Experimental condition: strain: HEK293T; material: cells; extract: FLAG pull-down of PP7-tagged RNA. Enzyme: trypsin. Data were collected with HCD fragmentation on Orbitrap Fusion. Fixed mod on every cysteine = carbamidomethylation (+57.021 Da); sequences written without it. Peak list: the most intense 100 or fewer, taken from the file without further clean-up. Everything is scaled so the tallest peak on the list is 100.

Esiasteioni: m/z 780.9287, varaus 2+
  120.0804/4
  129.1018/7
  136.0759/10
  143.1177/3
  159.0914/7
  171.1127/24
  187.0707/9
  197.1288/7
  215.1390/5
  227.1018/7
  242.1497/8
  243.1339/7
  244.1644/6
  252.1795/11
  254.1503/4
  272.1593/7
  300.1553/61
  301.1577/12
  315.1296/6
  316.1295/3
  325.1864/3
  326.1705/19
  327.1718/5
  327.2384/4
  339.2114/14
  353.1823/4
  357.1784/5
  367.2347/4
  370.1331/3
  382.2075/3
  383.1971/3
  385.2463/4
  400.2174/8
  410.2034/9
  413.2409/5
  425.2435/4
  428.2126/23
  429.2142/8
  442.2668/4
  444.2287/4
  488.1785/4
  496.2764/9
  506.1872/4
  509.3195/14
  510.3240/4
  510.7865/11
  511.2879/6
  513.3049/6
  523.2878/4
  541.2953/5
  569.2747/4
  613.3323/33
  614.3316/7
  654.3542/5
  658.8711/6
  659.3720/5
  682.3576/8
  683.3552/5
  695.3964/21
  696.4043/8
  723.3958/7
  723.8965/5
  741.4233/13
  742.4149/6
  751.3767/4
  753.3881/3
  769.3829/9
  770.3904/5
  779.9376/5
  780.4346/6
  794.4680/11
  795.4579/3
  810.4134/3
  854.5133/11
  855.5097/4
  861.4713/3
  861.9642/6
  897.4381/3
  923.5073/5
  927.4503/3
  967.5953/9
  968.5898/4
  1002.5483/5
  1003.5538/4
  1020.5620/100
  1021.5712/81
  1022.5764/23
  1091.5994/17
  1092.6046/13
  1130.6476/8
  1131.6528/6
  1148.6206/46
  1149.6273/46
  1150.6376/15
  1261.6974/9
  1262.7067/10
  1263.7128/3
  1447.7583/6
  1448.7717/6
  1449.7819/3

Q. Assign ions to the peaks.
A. 252.1795 = y2 +PK[Label:13C(6)15N(2)], 339.2114 = y3 +S, 509.3195 = y5 +GL, 695.3964 = y6 +W, 794.4680 = y7 +V, 923.5073 = y8 +E, 1020.5620 = y9 +P, 510.7865 = y9(2+), 1091.5994 = y10 +A, 1148.6206 = y11 +G, 1261.6974 = y12 +L, 1447.7583 = y14 +GE, 171.1127 = b2 +IG, 300.1553 = b3 +E, 413.2409 = b4 +L, 541.2953 = b6 +GA, 1002.5483 = y9-H2O, 523.2878 = b6-H2O, 143.1177 = a2, 272.1593 = a3, 385.2463 = a4, 513.3049 = a6, 187.0707 = int(GE), 215.1390 = int(EL-CO), 227.1018 = int(PE), 242.1497 = int(LGA), 243.1339 = int(EL), 326.1705 = int(PEV), 357.1784 = int(GELG), 569.2747 = int(PEVWG), 682.3576 = int(PEVWGL), 159.0914 = imm. W, 301.1577 = b3 13C, 327.1718 = int(PEV) 13C, 510.3240 = y5 13C, 511.2879 = y9(2+) 13C, 683.3552 = int(PEVWGL) 13C, 696.4043 = y6 13C, 1003.5538 = y9-H2O 13C, 1021.5712 = y9 13C, 1022.5764 = y9 13C2, 1092.6046 = y10 13C, 1149.6273 = y11 13C, 1150.6376 = y11 13C2, 1262.7067 = y12 13C, 1263.7128 = y12 13C2, 1448.7717 = y14 13C, 1449.7819 = y14 13C2

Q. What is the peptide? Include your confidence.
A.
- IGELGAPEVWGLSPK[Label:13C(6)15N(2)] (confidence 99%)

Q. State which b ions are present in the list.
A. b2, b3, b4 and b6.